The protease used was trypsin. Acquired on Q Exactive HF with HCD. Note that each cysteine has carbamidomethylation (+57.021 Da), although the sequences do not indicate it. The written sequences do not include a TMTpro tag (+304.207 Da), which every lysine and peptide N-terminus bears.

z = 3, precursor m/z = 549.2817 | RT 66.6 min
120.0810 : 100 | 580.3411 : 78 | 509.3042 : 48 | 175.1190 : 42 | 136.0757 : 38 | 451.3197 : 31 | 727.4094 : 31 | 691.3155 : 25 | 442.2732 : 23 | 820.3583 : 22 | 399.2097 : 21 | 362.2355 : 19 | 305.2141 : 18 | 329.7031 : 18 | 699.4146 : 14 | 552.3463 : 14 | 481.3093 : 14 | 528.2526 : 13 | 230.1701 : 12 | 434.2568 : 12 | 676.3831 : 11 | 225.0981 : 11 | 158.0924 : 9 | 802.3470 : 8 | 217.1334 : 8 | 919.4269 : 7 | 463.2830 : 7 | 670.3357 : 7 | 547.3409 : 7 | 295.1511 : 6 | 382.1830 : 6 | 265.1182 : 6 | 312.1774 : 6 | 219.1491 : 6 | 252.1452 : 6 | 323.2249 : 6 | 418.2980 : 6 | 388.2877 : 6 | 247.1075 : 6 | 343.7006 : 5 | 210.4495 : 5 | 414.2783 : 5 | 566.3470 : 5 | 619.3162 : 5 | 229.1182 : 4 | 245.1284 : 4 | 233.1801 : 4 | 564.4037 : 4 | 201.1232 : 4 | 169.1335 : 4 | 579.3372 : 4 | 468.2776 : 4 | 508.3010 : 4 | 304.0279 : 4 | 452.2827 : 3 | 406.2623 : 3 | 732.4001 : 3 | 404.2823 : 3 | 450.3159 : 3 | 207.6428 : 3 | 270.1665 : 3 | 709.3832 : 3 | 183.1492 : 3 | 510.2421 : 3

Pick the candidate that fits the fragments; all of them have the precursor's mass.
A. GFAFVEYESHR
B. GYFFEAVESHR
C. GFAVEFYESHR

Answer: A

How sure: 0.99
Fragment assignments: 120.0810 is F immonium; 136.0757 is Y immonium; 158.0924 is y(1)-NH3; 175.1190 is y(1); 201.1232 is int(VE-CO); 225.0981 is int(SH); 229.1182 is int(VE); 295.1511 is y(2)-NH3; 305.2141 is intact tag; 312.1774 is y(2); 362.2355 is b(1); 382.1830 is y(3)-NH3; 399.2097 is y(3); 481.3093 is a(2); 509.3042 is b(2); 510.2421 is y(4)-H2O; 528.2526 is y(4); 552.3463 is a(3); 580.3411 is b(3); 691.3155 is y(5); 699.4146 is a(4); 727.4094 is b(4); 802.3470 is y(6)-H2O; 820.3583 is y(6); 919.4269 is y(7)